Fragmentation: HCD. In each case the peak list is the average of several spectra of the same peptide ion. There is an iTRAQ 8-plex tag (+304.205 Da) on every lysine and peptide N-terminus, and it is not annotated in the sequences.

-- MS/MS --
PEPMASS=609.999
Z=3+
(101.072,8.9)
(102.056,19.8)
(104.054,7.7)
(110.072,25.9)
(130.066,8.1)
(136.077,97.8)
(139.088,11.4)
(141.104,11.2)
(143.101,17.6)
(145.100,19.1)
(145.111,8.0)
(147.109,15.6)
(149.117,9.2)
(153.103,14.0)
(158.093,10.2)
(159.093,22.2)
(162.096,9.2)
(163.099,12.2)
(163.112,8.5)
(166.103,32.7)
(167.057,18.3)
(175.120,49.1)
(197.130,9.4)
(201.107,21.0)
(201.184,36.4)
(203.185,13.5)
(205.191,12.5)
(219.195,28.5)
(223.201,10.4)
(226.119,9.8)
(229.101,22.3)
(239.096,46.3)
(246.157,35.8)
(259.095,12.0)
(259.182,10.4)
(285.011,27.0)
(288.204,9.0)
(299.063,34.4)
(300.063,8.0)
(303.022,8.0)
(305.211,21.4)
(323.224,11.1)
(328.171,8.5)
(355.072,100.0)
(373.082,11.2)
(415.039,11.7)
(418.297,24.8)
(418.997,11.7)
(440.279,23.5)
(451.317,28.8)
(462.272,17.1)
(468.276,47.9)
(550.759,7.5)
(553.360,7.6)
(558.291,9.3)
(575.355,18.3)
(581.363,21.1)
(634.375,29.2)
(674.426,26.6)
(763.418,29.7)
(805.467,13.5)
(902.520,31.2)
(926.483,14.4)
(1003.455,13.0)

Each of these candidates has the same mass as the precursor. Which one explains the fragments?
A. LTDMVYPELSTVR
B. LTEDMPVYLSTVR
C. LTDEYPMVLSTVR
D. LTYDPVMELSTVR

C, peptide LTDEYPMVLSTVR.

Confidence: confident, 99%
Peaks accounted for:
Imm-Y 136.077
y1+ 175.120
y8+ 902.520
b4+ 763.418
b3+ 634.375
y6+ 674.426
b1+ 418.297
tag ion 305.211
Imm-E 102.056
y5+ 575.355
y4+ 462.272
b5+ 926.483
y7+ 805.467
y1-NH3+ 158.093
PMV internal 328.171
Imm-M 104.054